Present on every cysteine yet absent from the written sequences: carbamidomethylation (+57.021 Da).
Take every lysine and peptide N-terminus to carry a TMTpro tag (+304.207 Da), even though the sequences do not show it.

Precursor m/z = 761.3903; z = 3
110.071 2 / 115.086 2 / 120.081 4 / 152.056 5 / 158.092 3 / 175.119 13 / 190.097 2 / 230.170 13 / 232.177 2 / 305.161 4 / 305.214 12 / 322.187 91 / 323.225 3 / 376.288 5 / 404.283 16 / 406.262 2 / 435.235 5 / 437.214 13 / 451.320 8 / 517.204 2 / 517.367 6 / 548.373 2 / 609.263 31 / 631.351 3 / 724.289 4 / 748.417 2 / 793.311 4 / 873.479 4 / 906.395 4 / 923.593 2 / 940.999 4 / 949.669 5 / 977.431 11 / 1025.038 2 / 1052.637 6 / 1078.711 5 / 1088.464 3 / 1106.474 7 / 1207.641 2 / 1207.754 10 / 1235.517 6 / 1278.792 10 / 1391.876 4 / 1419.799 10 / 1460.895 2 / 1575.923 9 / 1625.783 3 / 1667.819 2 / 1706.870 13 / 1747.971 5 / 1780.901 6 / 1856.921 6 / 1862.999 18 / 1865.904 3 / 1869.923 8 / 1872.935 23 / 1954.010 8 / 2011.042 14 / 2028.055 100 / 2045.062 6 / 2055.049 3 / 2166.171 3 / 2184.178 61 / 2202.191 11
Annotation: 175.119 = y1+ +R | 322.187 = y2+ +F | 437.214 = y3+ +D | 609.263 = y5+ +GD | 724.289 = y6+ +D | 404.283 = b1+ +V | 517.367 = b2+ +L | 949.669 = b3+ +K | 1078.711 = b4+ +E | 1207.754 = b5+ +E | 1278.792 = b6+ +A | 1391.876 = b7+ +L | 158.092 = y1-NH3+ | 305.161 = y2-NH3+ | 793.311 = y7-H3PO4+ | 906.395 = y8-H3PO4+ | 977.431 = y9-H3PO4+ | 1106.474 = y10-H3PO4+ | 1235.517 = y11-H3PO4+ | 1667.819 = y12-H3PO4+ | 1780.901 = y13-H3PO4+ | 1460.895 = b8-H3PO4+ | 1575.923 = b9-H3PO4+ | 1747.971 = b11-H3PO4+ | 1862.999 = b12-H3PO4+ | 376.288 = a1+ | 120.081 = imm. F | 305.214 = tag ion
Peptide call: VLKEEALS[Phospho]DGDDFR (99%)
Bonds covered: 12 of 13; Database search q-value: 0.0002; Protein match: DNA repair protein complementing XP-C cells homolog (Xpc, P51612); Protein positions: 86-99

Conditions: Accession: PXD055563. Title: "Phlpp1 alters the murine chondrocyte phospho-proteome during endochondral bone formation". Sample species: Mus musculus. Sample details: material: chondrocytes; extract: phosphopeptide enriched (Fe-NTA); fraction: 10. The proteins underwent trypsin digestion. Run on Orbitrap Fusion Lumos.